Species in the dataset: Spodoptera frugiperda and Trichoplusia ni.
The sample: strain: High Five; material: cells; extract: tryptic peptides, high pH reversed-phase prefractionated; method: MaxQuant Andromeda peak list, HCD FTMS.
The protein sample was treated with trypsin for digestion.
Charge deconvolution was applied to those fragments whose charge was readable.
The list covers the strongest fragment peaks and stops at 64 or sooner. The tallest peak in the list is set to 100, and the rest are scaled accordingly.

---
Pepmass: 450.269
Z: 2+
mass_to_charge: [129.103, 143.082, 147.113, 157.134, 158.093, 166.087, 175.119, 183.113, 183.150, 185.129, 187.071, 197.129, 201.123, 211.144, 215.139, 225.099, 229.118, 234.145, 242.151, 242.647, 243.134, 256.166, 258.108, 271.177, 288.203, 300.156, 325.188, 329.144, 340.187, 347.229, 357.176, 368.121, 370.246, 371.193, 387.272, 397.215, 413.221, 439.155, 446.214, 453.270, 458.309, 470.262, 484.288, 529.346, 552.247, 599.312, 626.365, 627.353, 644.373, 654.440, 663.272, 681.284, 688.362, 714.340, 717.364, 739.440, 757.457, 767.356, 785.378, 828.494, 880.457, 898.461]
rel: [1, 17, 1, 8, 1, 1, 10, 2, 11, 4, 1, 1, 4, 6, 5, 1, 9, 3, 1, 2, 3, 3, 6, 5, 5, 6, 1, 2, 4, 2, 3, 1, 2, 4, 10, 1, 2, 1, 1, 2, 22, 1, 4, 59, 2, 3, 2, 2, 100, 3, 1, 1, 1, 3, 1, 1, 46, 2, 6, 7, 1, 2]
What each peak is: y_1 = 175.119, y_2 = 288.203, y_3 = 387.272, y_4 = 458.309, y_5 = 529.346, y_6 = 644.373, y_7 = 757.457, y_8 = 828.494, b_2 = 143.082, b_3 = 256.166, b_4 = 371.193, y_1-NH3 = 158.093, y_2-NH3 = 271.177, y_3-NH3 = 370.246, y_6-H2O = 626.365, y_6-NH3 = 627.353, y_7-H2O = 739.440, internal-AL-CO = 157.134, internal-AL = 185.129, internal-DA = 187.071, internal-LD-CO = 201.123, internal-LD = 229.118, internal-AAV = 242.151, internal-DAA = 258.108, internal-ALD = 300.156, internal-DAAV = 357.176
Top candidate: AALDAAVLR [very strong]
Molecular formula: C39H70N12O12; Monoisotopic mass: 898.5236 Da; Matched intensity: 79%; Bonds covered: 8 of 8; Neutral mass: 898.523 Da; Order not shown by the fragments: none